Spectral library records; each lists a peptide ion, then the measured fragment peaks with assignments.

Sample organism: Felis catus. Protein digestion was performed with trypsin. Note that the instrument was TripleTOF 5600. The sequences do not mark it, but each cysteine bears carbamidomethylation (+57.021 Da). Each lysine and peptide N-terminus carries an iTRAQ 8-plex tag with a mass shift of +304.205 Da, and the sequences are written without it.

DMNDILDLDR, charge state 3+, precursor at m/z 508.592
112.113 284
136.077 185
141.097 165
143.102 133
143.110 122
145.107 223
149.115 139
158.092 234 y1-NH3
162.091 148
175.119 816 y1
201.122 265
201.181 330
203.184 143
205.192 139
211.145 178
219.195 220
229.120 178
235.106 127
273.121 159 y2-NH3
275.174 326
288.202 125
305.210 231 intact tag
305.211 340
403.229 536 y3
418.293 337
418.308 252
420.235 999 b1
434.256 223
451.321 172
502.335 269
518.250 217 y4
518.272 159
551.275 162 b2
599.380 798
631.320 344
631.342 444 y5
780.323 149
780.341 319 b4
780.369 183
795.410 175
Estimated probability: 99%